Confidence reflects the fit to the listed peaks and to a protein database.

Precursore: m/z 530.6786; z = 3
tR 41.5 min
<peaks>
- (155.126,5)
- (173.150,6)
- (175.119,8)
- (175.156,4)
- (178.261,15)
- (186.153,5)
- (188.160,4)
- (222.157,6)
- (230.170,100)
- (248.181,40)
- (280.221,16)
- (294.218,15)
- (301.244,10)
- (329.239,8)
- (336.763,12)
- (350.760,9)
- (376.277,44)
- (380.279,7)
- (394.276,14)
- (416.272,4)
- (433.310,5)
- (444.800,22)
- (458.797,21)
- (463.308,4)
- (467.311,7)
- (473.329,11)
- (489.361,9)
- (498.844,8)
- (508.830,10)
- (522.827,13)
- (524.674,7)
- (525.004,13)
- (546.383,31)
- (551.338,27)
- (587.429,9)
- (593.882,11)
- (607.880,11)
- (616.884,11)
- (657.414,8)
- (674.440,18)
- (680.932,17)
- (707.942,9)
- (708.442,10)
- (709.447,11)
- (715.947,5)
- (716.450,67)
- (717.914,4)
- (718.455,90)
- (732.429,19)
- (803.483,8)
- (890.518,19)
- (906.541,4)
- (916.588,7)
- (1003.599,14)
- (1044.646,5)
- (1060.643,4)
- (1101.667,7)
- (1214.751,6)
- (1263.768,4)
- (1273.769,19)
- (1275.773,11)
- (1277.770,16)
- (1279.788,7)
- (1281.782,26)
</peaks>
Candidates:
* [TMT6plex]-K[TMT6plex]LSEQGLK[TMT6plex] (confidence 0.99)
Modified residues: a TMT 6/10/11-plex tag on the N-terminus, a TMT 6/10/11-plex tag on K1 and a TMT 6/10/11-plex tag on K8
Formula: C63[13C]12H131N14[15N]3O19
Monoisotopic mass: 1589.0121 Da
Precursor error: +1.2 ppm
Matched intensity: 43%
Cleavages seen: 7 of 7
Order not shown by the fragments: none
Ion assignments: 230.170 whole tag, 376.277 y1, 546.383 y3, 551.338 b6²⁺, 458.797 b4²⁺, 890.518 y6, 674.440 y4, 294.218 b1²⁺, 1003.599 y7, 394.276 b3²⁺, 525.004 p-NH3³⁺, 522.827 b5²⁺, 607.880 b7²⁺, 489.361 y2, 587.429 b1, 350.760 b2²⁺, 803.483 y5, 657.414 y4-NH3, 916.588 b4, 1101.667 b6, 524.674 p-H2O³⁺, 1214.751 b7, 1044.646 b5

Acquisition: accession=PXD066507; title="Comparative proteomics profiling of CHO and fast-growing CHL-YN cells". Biological source: Cricetulus griseus. Digestion of the proteins employed trypsin. Instrument and fragmentation method: Orbitrap Fusion Lumos, HCD.